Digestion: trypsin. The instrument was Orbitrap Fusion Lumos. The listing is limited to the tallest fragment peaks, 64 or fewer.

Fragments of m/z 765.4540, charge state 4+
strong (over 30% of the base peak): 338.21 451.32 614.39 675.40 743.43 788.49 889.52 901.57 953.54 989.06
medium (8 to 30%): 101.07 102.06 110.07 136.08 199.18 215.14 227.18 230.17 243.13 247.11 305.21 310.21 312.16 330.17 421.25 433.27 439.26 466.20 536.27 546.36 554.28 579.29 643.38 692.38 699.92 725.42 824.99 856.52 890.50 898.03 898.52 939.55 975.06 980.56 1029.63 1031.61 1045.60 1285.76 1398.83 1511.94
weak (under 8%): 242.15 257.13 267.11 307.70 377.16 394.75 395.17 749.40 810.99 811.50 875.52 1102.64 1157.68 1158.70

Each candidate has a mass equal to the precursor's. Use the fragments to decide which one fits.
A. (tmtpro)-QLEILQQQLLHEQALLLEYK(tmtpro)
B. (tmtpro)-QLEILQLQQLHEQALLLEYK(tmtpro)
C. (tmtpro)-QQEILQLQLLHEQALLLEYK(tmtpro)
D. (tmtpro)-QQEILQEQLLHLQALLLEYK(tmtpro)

The answer is A. The number of matched b and y ions is 21 for A, 19 for B, 16 for C and 11 for D.

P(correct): 0.99
Peak assignments: 614.39 y2 | 451.32 y1 | 989.06 b14(2+) | 675.40 b3 | 953.54 b13(2+) | 788.49 b4 | 743.43 y3 | 889.52 b12(2+) | 901.57 b5 | 1045.60 b15(2+) | 136.08 imm. Y | 110.07 imm. H | 824.99 b11(2+) | 856.52 y4 | 1029.63 b6 | 433.27 b1 | 546.36 b2 | 725.42 y3-H2O | 243.13 internal LE | 466.20 internal HEQA | 199.18 internal IL-CO | 227.18 internal IL | 1398.83 b9 | 1511.94 b10 | 102.06 imm. E | 980.56 b14-NH3(2+) | 1285.76 b8 | 215.14 internal LE-CO | 101.07 imm. Q | 1157.68 b7 | 257.13 internal QQ | 267.11 internal HE | 307.70 y2(2+) | 1158.70 b17(2+) | 242.15 internal LQ | 395.17 internal HEQ | 377.16 internal HEQ-H2O